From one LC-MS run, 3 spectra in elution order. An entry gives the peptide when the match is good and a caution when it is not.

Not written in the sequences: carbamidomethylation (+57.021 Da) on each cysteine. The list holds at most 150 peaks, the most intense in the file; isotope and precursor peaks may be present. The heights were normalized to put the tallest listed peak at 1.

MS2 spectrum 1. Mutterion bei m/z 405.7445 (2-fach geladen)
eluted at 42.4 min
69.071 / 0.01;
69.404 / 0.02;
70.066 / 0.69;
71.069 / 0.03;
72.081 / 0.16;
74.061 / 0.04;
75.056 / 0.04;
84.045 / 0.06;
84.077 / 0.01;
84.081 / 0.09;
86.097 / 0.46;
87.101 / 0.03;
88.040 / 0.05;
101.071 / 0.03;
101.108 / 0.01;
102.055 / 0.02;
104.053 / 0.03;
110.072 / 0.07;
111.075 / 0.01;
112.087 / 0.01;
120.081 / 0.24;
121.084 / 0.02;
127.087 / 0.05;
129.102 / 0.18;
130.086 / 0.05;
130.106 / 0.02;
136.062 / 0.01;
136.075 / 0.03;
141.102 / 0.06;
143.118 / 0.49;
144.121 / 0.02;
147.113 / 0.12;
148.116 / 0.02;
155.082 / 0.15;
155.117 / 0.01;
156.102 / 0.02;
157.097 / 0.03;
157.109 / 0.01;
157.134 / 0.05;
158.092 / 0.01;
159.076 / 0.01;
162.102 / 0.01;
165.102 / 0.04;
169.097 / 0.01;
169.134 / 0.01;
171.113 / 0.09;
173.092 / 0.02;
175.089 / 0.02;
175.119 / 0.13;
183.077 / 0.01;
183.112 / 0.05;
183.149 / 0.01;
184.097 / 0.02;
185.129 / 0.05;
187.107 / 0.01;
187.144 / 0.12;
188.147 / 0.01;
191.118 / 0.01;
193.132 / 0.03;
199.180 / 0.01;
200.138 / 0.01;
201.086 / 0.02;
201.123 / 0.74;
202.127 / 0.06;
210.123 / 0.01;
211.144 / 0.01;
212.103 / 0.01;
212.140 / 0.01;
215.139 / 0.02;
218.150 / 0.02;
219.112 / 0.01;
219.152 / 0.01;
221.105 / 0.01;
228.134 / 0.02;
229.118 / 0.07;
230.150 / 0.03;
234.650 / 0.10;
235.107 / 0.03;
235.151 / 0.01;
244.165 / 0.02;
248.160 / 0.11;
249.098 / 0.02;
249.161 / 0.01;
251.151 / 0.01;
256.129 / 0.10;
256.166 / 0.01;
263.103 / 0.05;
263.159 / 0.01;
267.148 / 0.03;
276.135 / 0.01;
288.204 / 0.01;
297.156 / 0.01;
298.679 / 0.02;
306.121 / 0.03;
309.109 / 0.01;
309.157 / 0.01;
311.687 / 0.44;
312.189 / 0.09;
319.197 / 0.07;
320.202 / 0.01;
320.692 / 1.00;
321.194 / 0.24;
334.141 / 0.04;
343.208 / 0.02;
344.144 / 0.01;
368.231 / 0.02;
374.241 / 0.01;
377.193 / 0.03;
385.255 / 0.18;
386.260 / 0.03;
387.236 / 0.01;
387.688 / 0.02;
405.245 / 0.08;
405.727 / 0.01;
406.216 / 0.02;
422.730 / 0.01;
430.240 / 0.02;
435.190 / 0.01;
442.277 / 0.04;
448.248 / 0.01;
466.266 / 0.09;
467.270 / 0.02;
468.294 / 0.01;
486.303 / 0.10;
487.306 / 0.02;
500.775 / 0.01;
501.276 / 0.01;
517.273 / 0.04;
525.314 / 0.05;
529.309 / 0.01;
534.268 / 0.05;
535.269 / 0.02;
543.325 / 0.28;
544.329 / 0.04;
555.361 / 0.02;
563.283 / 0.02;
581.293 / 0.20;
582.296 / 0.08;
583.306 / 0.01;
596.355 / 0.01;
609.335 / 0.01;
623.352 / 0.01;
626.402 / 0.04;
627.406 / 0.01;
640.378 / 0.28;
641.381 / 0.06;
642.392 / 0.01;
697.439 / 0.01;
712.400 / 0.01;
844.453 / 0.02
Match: GIPGTPIR
Probability correct: 95%
Peak labels:
70.066 → immonium P
71.069 → immonium P isotope
74.061 → immonium T
86.097 → immonium L/I
87.101 → immonium L/I isotope
112.087 → immonium R-NH3
127.087 → int(PG-CO)
143.118 → a2
144.121 → a2 isotope
155.082 → int(PG)
157.109 → y1-H2O
158.092 → y1-NH3
159.076 → int(GT)
171.113 → b2
175.119 → y1
183.149 → int(IP-CO)
211.144 → int(IP)
234.650 → y4-H2O++
235.151 → y4-H2O++ isotope
256.129 → int(PGT)
263.159 → y5-H2O++
288.204 → y2
311.687 → y6-H2O++
312.189 → y6-H2O++ isotope
320.692 → y6++
321.194 → y6++ isotope
368.231 → y3-NH3
385.255 → y3
386.260 → y3 isotope
468.294 → y4-H2O
486.303 → y4
487.306 → y4 isotope
525.314 → y5-H2O
543.325 → y5
544.329 → y5 isotope
623.352 → y6-NH3
640.378 → y6
641.381 → y6 isotope
Likely interfering peptide: DLDFATK, 2+, precursor 405.20. Ions: y1 147.113, b2 229.118, y2 248.160, y3 319.197, b3 344.144, y4 466.266, y5 581.293

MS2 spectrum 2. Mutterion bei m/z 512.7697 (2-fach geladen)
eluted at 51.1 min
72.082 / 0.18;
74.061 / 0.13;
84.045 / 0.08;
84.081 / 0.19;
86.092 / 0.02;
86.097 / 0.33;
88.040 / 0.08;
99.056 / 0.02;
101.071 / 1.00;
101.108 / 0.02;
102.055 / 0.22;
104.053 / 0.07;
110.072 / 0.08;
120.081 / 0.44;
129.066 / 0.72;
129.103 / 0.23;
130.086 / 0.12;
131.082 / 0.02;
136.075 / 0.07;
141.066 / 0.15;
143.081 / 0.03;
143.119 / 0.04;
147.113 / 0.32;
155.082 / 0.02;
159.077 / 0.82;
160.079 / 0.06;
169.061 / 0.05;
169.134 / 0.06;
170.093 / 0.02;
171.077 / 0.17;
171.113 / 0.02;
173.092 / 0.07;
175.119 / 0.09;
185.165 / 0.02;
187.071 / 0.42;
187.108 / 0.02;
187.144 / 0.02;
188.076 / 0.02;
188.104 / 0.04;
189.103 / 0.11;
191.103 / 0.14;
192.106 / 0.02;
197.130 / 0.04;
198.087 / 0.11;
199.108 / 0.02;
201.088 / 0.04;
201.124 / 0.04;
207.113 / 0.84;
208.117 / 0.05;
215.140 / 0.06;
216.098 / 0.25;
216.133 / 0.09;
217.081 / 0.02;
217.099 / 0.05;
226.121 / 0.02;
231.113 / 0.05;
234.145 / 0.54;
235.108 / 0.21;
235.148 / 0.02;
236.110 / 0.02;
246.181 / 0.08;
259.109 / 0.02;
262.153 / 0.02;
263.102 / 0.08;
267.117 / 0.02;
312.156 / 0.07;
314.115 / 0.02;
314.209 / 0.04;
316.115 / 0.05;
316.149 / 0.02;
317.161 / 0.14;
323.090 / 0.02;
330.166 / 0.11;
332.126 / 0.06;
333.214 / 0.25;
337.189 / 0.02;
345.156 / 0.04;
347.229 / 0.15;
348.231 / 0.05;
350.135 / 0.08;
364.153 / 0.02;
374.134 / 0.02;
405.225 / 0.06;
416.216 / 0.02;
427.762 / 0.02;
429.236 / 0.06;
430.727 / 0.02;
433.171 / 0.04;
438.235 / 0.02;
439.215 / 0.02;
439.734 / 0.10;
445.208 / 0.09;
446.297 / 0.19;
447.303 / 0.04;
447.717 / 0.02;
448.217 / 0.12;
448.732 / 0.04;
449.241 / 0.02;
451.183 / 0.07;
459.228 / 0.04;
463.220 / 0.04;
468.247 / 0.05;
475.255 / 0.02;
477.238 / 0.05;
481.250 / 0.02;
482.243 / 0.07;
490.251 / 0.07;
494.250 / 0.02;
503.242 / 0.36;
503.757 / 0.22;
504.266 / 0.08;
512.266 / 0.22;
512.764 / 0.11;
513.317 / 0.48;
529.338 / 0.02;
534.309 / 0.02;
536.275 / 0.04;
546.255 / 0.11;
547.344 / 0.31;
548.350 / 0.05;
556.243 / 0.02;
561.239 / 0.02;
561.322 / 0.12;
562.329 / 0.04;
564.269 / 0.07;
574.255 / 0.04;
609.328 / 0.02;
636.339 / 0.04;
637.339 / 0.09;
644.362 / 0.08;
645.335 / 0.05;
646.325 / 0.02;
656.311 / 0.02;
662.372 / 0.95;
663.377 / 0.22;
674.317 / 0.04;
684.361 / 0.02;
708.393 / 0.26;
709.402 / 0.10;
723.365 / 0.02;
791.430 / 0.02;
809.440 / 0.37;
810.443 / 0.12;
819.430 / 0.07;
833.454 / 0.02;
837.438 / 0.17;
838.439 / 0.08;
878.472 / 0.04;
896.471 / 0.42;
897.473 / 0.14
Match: not identified
Some peaks fit a peptide that may have been co-isolated: DAEFDVTVK, 2+, precursor 512.25. Ions: y1 147.113, b2 187.071, y2 246.181, b3 316.115, y3 347.229, y4 446.297, y5 561.322, y6 708.393, y7 837.438

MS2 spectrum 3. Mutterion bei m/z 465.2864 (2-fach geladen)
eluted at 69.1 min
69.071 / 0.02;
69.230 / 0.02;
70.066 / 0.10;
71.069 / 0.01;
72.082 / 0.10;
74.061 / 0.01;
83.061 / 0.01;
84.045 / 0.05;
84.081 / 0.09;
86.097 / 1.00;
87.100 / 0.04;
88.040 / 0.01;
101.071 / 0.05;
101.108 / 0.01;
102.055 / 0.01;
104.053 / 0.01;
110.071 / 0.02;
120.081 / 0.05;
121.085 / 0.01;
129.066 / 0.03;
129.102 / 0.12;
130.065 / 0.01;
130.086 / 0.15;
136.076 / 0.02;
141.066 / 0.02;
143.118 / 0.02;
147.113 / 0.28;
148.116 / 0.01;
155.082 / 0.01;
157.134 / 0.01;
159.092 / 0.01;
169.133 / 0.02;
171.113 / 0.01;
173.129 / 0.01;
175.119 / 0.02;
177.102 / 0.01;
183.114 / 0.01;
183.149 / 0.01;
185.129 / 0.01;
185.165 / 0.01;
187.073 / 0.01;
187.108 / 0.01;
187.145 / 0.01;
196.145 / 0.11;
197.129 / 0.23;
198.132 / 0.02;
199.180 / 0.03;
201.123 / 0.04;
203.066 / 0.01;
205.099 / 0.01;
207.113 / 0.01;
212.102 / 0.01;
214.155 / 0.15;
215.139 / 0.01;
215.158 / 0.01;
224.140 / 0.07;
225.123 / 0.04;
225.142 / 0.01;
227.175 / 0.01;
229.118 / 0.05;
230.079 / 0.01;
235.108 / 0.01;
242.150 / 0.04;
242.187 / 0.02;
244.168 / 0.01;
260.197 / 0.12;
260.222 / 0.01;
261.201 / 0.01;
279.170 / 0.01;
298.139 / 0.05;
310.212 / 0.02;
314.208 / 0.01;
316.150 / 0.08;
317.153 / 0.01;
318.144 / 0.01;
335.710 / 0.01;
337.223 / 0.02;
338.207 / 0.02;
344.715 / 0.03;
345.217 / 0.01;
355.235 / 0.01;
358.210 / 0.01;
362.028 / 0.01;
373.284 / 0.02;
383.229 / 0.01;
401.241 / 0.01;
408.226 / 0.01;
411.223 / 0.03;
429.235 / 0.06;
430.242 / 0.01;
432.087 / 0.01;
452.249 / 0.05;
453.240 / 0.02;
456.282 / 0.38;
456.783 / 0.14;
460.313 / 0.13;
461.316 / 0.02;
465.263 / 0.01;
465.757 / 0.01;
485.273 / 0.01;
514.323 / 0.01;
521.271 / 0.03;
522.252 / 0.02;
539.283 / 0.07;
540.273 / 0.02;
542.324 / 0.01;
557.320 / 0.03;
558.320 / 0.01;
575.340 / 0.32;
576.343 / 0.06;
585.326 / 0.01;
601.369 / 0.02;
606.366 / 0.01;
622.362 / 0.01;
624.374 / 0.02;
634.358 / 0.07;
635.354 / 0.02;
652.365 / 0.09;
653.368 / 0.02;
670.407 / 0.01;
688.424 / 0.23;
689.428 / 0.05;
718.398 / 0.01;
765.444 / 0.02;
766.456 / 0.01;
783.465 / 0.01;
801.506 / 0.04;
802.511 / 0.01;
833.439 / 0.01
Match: AIGIDSLLK
Probability correct: 70%
Peak labels:
84.081 → immonium K-NH3
86.097 → immonium L/I
87.100 → immonium L/I isotope
88.040 → immonium D
101.108 → immonium K
129.102 → y1-H2O
130.086 → y1-NH3
143.118 → int(IG-CO)
147.113 → y1
148.116 → y1 isotope
157.134 → a2
171.113 → int(IG)
173.129 → int(SL-CO)
183.114 → int(SL-H2O)
185.129 → b2
199.180 → int(LL-CO)
201.123 → int(SL)
203.066 → int(DS)
214.155 → a3
215.158 → a3 isotope
224.140 → b3-H2O
225.142 → b3-H2O isotope
227.175 → int(LL)
229.118 → int(ID)
242.150 → b3
242.187 → y2-H2O
260.197 → y2
261.201 → y2 isotope
279.170 → y5-H2O++
298.139 → int(IDS-H2O)
314.208 → int(SLL)
316.150 → int(IDS)
317.153 → int(IDS) isotope
335.710 → y6-H2O++
337.223 → b4-H2O
344.715 → y6++
345.217 → y6++ isotope
355.235 → b4
373.284 → y3
429.235 → int(IDSL)
430.242 → int(IDSL) isotope
452.249 → b5-H2O
456.282 → prec-H2O++
456.783 → prec-H2O++ isotope
460.313 → y4
461.316 → y4 isotope
539.283 → b6-H2O
575.340 → y5
576.343 → y5 isotope
652.365 → b7-H2O
653.368 → b7-H2O isotope
670.407 → y6-H2O
688.424 → y6
689.428 → y6 isotope
765.444 → b8-H2O
783.465 → b8

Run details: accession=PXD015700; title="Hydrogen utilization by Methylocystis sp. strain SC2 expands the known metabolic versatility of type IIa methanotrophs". The sample derives from Methylocystis hydrogenophila. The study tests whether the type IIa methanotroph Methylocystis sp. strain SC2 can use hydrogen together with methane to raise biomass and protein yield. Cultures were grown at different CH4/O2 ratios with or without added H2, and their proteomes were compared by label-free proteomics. Recorded for this sample: strain: SC2; material: cells. Protein cleavage by trypsin. MS instrument: Q Exactive.